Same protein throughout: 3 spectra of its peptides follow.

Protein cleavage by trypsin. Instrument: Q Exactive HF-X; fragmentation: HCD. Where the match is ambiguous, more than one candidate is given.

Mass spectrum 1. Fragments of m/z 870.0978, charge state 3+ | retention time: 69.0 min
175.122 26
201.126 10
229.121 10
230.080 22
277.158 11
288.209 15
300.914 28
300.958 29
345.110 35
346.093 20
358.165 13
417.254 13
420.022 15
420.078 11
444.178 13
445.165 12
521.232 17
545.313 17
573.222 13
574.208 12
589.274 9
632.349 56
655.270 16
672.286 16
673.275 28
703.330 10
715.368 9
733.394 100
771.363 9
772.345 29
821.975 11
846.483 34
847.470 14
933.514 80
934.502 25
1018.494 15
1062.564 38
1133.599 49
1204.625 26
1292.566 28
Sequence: DNDVEVVYLEDLAAESLTSQELR [0.90]
What each peak is: 733.39 y(6); 933.51 y(8); 632.35 y(5); 1133.60 y(10); 1062.56 y(9); 345.11 b(3); 846.48 y(7); 1204.63 y(11); 175.12 y(1); 230.08 b(2); 545.31 y(4); 521.23 YLED internal; 655.27 b(6)-NH3; 672.29 b(6); 288.21 y(2); 444.18 b(4); 358.17 LED internal; 417.25 y(3); 573.22 b(5); 277.16 YL internal; 201.13 SL internal; 229.12 VE internal; 771.36 b(7)

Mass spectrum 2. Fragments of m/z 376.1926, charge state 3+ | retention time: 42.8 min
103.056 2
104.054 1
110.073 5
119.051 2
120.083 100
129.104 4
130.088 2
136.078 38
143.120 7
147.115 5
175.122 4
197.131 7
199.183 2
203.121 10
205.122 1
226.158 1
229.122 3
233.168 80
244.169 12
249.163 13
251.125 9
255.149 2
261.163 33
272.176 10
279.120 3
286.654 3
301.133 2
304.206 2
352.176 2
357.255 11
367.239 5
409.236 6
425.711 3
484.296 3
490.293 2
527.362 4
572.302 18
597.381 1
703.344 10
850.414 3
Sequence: YIFMYHPR [0.99]
What each peak is: 120.08 F immonium; 233.17 IF-CO internal; 136.08 Y immonium; 261.16 IF internal; 572.30 y(4); 249.16 a(2); 272.18 y(2); 703.34 y(5); 251.13 FM-CO internal; 409.24 y(3); 110.07 H immonium; 175.12 y(1); 425.71 y(6) 2+; 850.41 y(6); 286.65 y(4) 2+; 279.12 FM internal; 352.18 y(5) 2+; 301.13 YH internal; 255.15 y(2)-NH3; 205.12 y(3) 2+; 104.05 M immonium

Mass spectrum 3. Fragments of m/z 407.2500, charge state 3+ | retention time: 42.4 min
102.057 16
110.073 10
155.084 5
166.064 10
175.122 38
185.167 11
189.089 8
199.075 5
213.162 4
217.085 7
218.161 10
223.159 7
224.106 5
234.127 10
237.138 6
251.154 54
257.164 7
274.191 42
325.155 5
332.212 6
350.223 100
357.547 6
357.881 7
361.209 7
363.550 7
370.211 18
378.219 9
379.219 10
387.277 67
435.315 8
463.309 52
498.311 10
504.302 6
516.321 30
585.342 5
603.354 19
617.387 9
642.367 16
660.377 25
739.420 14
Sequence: LHVIPGSELVR [0.99]
What each peak is: 350.22 b(3); 387.28 y(3); 251.15 b(2); 463.31 b(4); 274.19 y(2); 175.12 y(1); 516.32 y(4); 660.38 y(6); 603.35 y(5); 370.21 y(7)-H2O 2+; 642.37 y(6)-H2O; 102.06 E immonium; 739.42 y(7)-H2O; 185.17 VI-CO internal; 498.31 y(4)-H2O; 110.07 H immonium; 379.22 y(7) 2+; 617.39 b(6); 435.32 a(4); 189.09 SE-CO internal; 223.16 a(2); 257.16 y(2)-NH3; 217.09 SE internal; 237.14 HV internal; 332.21 b(3)-H2O; 155.08 PG internal; 199.08 SE-H2O internal; 585.34 y(5)-H2O; 213.16 VI internal

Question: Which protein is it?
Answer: Arginine deiminase (arcA, A0AAW8RAT9, Carnobacterium divergens).

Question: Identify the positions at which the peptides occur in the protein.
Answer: DNDVEVVYLEDLAAESLTSQELR (63-85), YIFMYHPR (192-199), LHVIPGSELVR (383-393).

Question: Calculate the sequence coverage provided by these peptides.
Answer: They cover 42 of 412 residues (10%).